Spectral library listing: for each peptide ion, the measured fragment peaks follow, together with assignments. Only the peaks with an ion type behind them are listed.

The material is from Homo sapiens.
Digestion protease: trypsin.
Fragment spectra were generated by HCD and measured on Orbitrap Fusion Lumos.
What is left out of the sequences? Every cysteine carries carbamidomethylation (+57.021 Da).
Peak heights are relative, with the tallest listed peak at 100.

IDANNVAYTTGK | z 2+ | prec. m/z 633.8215
129.10,36 [y1-H2O]
136.07,14 [immonium Y]
186.09,8 [int. AN]
201.12,20 [a2]
204.13,17 [y2]
229.12,57 [b2]
300.15,21 [b3]
406.23,30 [y4]
414.19,11 [b4]
511.21,16 [b5-NH3]
569.29,21 [y5]
610.28,11 [b6-NH3]
640.33,100 [y6]
739.39,24 [y7]
853.43,28 [y8]
967.48,25 [y9]
1038.52,38 [y10]
1136.52,12 [y11-NH3]
1153.54,41 [y11]
Estimated confidence: 99%

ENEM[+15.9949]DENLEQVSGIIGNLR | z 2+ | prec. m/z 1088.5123
175.12,20 [y1]
459.27,71 [y4]
572.35,44 [y5]
742.45,52 [y7]
746.22,25 [b6-H2O]
829.49,100 [y8]
928.56,33 [y9]
974.33,20 [b8-NH3]
1056.61,43 [y10]
1185.65,60 [y11]
1298.73,27 [y12]
Estimated confidence: 99%

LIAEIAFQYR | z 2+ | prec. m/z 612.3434
120.08,6 [immonium F]
136.07,4 [immonium Y]
175.12,3 [y1]
199.18,53 [a2]
201.09,7 [int. AE]
227.17,27 [b2]
298.21,9 [b3]
314.17,9 [int. IAE]
338.18,3 [y2]
399.26,3 [a4]
427.25,13 [b4]
466.24,4 [y3]
684.34,40 [y5]
797.43,29 [y6]
926.47,25 [y7]
997.50,100 [y8]
1110.58,5 [y9]
Estimated confidence: 99%